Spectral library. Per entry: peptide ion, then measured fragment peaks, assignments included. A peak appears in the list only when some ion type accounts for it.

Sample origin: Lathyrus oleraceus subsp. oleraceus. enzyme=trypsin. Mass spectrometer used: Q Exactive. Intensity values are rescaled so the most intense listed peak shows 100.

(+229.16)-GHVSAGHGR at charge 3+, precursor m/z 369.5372
(110.07 29) <imm(H)>
(112.09 2) <imm(R-NH3)>
(158.09 3) <y1-NH3>
(175.12 8) <y1>
(185.10 4) <y3²⁺>
(195.09 12) <internal GH>
(213.61 2) <y4²⁺>
(230.17 9) <intact tag>
(232.14 6) <y2>
(252.11 2) <internal GHG>
(259.20 6) <a1>
(266.12 3) <internal AGH>
(287.19 34) <b1>
(333.18 9) <y7-H2O²⁺>
(352.17 3) <y3-NH3>
(353.16 4) <internal SAGH>
(396.26 100) <a2>
(409.19 3) <y4-NH3>
(424.25 71) <b2>
(426.22 10) <y4>
(497.26 12) <y5>
(566.28 2) <y6-H2O>
(567.27 3) <y6-NH3>
(584.29 25) <y6>
(592.34 3) <b4-H2O>
(610.35 7) <b4>
Certainty: very likely, 90%

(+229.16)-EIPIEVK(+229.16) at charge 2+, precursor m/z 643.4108
(230.17 69) <intact tag>
(331.22 32) <a1>
(340.19 12) <internal PIE>
(359.21 100) <b1>
(376.28 35) <y1>
(444.30 23) <a2>
(472.30 37) <b2>
(475.34 24) <y2>
(604.39 18) <y3>
(682.43 6) <b4>
(717.47 5) <y4>
(811.48 7) <b5>
(814.52 42) <y5>
(927.61 5) <y6>
(1285.81 32) <precursor>
Certainty: near certain, 99%

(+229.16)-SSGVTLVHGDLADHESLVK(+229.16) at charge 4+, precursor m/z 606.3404
(110.07 100) <imm(H)>
(195.09 8) <internal HG>
(230.17 22) <intact tag>
(237.13 4) <internal VH>
(253.09 4) <internal DH>
(310.11 12) <internal HGD>
(317.20 4) <b1>
(376.28 46) <y1>
(423.20 4) <internal HGDL>
(461.26 23) <b3>
(475.34 35) <y2>
(532.33 15) <a4>
(560.32 33) <b4>
(588.43 15) <y3>
(633.37 6) <a5>
(643.36 26) <b5-H2O>
(661.37 71) <b5>
(675.46 41) <y4>
(746.46 9) <a6>
(756.45 16) <b6-H2O>
(774.46 44) <b6>
(786.49 4) <y5-H2O>
(804.50 18) <y5>
(873.53 32) <b7>
(941.56 5) <y6>
(1010.58 9) <b8>
(1067.60 5) <b9>
(1182.63 30) <b10>
(1295.71 9) <b11>
(1366.76 6) <b12>
(1481.78 36) <b13>
Certainty: near certain, 99%